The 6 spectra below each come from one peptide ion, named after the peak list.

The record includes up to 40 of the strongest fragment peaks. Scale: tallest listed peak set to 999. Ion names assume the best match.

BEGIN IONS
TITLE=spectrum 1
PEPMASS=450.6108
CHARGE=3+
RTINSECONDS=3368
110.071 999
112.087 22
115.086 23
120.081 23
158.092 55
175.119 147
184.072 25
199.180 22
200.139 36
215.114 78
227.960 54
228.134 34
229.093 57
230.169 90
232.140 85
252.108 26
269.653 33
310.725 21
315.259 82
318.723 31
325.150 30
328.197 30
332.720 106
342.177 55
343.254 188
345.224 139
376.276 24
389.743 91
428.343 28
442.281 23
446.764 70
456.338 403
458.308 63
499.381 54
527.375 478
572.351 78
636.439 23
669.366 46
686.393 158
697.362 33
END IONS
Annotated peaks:
110.071  imm(H)
112.087  imm(R-NH3)
158.092  y1-NH3
175.119  y1
200.139  NL-CO internal
215.114  y2-NH3
228.134  NL internal
229.093  NN internal
230.169  intact tag
232.140  y2
252.108  HN internal
315.259  a1
328.197  y3-NH3
332.720  b4^2
342.177  NNL internal
343.254  b1
345.224  y3
389.743  b5^2
428.343  a2
446.764  b6^2
456.338  b2
458.308  y4
499.381  a3
527.375  b3
572.351  y5
669.366  y6-NH3
686.393  y6
Proposed peptide: (tmt)-ILAHNNLIGR
Probability: 0.99
Modifications: a TMT 6/10/11-plex tag on the N-terminus
Calculated monoisotopic mass: 1348.8142 Da
Organism: Drosophila melanogaster
Neutral mass: 1348.811 Da

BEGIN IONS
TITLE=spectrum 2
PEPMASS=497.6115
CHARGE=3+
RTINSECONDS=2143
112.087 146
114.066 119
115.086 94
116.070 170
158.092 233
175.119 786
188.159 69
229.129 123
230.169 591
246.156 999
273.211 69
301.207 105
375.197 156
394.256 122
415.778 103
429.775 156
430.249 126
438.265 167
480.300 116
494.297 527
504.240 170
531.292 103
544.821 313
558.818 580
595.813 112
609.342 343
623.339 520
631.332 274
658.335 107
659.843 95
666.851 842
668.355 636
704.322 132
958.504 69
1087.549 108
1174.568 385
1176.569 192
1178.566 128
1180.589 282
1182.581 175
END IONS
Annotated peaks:
112.087  imm(R-NH3)
158.092  y1-NH3
175.119  y1
229.129  y2-NH3
230.169  intact tag
246.156  y2
273.211  a1
301.207  b1
375.197  y3
394.256  b3^2
429.775  b4^2
430.249  b2
494.297  b5^2
504.240  y4
531.292  y7^2
558.818  b6^2
595.813  y8^2
623.339  b7^2
704.322  y6
Proposed peptide: (tmt)-AEK(tmt)AEEEAR
Probability: 0.99
Modifications: a TMT 6/10/11-plex tag on the N-terminus and a TMT 6/10/11-plex tag on K3
Calculated monoisotopic mass: 1489.8142 Da
Neutral mass: 1489.813 Da

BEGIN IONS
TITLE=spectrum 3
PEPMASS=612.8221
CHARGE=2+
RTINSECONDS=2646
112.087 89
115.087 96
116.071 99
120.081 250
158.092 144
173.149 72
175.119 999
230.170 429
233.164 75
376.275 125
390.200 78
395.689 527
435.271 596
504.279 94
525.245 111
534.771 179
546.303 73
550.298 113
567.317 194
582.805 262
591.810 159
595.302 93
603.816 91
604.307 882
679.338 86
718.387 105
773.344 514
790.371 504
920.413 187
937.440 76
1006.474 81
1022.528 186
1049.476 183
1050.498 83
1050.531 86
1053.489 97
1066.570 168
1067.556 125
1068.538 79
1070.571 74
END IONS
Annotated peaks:
112.087  imm(R-NH3)
120.081  imm(F)
158.092  y1-NH3
175.119  y1
230.170  intact tag
390.200  b1
395.689  b4^2
435.271  y3
546.303  b2
550.298  y4
603.816  precursor-H2O^2
604.307  precursor-NH3^2
679.338  y5
773.344  b4-NH3
790.371  b4
920.413  b5-NH3
937.440  b5
1022.528  a6
1050.531  b6
Proposed peptide: (tmt)-C(cam)REDFLR
Probability: 0.99
Modifications: a TMT 6/10/11-plex tag on the N-terminus and carbamidomethylation on C1
Calculated monoisotopic mass: 1223.6284 Da
Organism: Drosophila melanogaster
Neutral mass: 1223.630 Da

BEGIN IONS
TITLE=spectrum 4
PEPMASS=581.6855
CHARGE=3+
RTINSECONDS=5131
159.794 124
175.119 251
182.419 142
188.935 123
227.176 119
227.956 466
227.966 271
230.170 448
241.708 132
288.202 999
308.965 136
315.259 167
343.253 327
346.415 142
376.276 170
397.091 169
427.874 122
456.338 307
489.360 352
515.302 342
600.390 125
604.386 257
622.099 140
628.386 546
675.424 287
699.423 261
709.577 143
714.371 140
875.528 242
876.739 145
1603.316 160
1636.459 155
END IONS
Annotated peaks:
230.170  intact tag
376.276  y1
489.360  y2
515.302  b3
600.390  a4
604.386  y3
628.386  b4
675.424  y4
699.423  b5
Proposed peptide: (tmt)-VEGIAQQLADLK(tmt)
Probability: 0.99
Modifications: a TMT 6/10/11-plex tag on the N-terminus and a TMT 6/10/11-plex tag on K12
Calculated monoisotopic mass: 1742.0344 Da
Neutral mass: 1742.035 Da

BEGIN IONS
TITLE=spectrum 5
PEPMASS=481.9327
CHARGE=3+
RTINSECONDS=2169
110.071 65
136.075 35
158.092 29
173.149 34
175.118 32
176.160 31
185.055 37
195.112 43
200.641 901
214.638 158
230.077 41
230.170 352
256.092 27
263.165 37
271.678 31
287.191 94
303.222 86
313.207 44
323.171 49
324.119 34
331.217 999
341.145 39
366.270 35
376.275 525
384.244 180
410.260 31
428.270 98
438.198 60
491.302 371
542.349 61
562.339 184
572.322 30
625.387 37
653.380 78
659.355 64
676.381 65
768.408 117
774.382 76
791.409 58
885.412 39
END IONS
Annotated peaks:
195.112  PP internal
230.077  DN internal
230.170  intact tag
303.222  a1
323.171  PPQ internal
331.217  b1
341.145  PQD internal
376.275  y1
410.260  b2-H2O
428.270  b2
438.198  PPQD internal
491.302  y2
562.339  y3
625.387  a4
653.380  b4
659.355  y4-NH3
676.381  y4
768.408  b5
774.382  y5-NH3
791.409  y5
Proposed peptide: (tmt)-TPPQDNADK(tmt)
Probability: 0.99
Modifications: a TMT 6/10/11-plex tag on the N-terminus and a TMT 6/10/11-plex tag on K9
Calculated monoisotopic mass: 1442.7771 Da
Organism: Drosophila melanogaster
Neutral mass: 1442.776 Da

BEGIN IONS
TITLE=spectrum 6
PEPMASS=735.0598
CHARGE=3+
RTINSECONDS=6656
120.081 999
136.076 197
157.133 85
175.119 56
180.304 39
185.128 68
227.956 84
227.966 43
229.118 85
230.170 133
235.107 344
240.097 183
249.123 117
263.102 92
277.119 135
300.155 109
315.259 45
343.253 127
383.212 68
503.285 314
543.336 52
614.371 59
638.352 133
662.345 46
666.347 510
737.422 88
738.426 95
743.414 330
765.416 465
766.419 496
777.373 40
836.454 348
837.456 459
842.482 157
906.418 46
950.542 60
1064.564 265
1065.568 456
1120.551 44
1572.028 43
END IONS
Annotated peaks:
175.119  y1
230.170  intact tag
543.336  b3
614.371  b4
662.345  y6
743.414  b5
777.373  y7
842.482  b6
906.418  y8
1120.551  y10
Proposed peptide: (tmt)-ALEAEVLQLTEDLASSER
Probability: 0.90
Modifications: a TMT 6/10/11-plex tag on the N-terminus
Calculated monoisotopic mass: 2202.1582 Da
Neutral mass: 2202.158 Da

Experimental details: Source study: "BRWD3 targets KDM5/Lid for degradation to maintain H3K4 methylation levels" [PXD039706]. Origin (species): Drosophila melanogaster. The study asks how the Cul4-DDB1 substrate receptor BRWD3 controls H3K4 methylation in Drosophila. Anti-HA immunoprecipitates from embryos expressing BRWD3-HA and from Oregon-R control embryos (three biological replicates each) were TMT-labelled, pooled and analysed together to find BRWD3 interactors. Experimental condition: material: embryos; time: 18-24 h after egg laying; extract: anti-HA immunoprecipitation; mixed conditions: BRWD3-HA IP and Oregon-R control IP, 3 replicates each. Protein cleavage by trypsin. The spectra come from Orbitrap Fusion, and fragmentation was by HCD.